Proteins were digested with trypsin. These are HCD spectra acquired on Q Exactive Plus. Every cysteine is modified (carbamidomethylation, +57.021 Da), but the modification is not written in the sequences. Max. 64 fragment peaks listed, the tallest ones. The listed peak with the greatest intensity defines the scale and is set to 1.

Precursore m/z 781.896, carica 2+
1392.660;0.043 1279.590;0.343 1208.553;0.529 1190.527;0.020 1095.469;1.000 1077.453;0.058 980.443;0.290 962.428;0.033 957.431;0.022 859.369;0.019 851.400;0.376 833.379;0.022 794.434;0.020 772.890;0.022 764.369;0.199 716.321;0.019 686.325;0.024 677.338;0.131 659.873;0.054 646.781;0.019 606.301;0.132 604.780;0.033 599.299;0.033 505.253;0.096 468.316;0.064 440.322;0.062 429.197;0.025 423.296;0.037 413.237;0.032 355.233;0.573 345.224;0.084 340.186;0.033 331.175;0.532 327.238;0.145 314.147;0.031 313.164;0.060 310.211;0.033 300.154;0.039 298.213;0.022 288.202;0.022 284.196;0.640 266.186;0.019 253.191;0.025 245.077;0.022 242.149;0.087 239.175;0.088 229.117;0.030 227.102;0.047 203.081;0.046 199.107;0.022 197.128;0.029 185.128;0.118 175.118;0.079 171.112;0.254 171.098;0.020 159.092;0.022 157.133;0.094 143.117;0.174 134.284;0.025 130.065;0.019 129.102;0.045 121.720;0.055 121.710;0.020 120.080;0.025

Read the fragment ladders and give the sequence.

Precursor record: m/z 781.896 | charge 2+ | neutral mass 1561.777 Da.

Take water plus a proton (19.018) as the start and read the y series from the C-terminus:
y1 175.118: +156.100 = R
y2 288.202: +113.084 = L/I
y3 345.224: +57.022 = G
y4 505.253: +160.029 = C(+57.02)
y5 606.301: +101.048 = T
y6 677.338: +71.037 = A
y7 764.369: +87.031 = S
y8 851.400: +87.031 = S
y9 980.443: +129.043 = E
y10 1095.469: +115.026 = D
y11 1208.553: +113.084 = L/I
y12 1279.590: +71.037 = A
From the final y ion to the full peptide (MH+): 283.19 = a stretch that the mass alone does not identify

b ladder, read from the N-terminal end, beginning with a proton (1.007):
b2 171.112: +170.105 = a gap (could be A + V, or G + L/I, in either order)
b3 284.196: +113.084 = L/I
b4 355.233: +71.037 = A
b5 468.316: +113.083 = L/I

Combined: [170.105 Da]LALDESSATCGLR. These steps give only the mass of each gap. L = Leu or Ile.

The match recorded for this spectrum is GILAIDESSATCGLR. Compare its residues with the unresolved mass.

The gap of 170.105 is GI, calculated 170.106.
The peptide's calculated mass is 1561.777 Da.

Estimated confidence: firm
What each peak is: 1095.469: y10, 284.196: b3, 355.233: b4, 1208.553: y11, 851.400: y8, 1279.590: y12, 980.443: y9, 171.112: b2, 764.369: y7, 143.117: a2, 327.238: a4, 606.301: y5, 677.338: y6, 185.128: int. LA, 505.253: y4, 157.133: int. LA-28, 345.224: y3, 175.118: y1, 468.316: b5, 440.322: a5, 1077.453: y10-18, 300.154: int. AID, 604.780: y11(2+), 962.428: y9-18, 413.237: int. LAID, 229.117: int. ID, 429.197: int. AIDE, 245.077: int. DE, 772.890: parent-18(2+), 298.213: int. ILA, 288.202: y2, 266.186: b3-18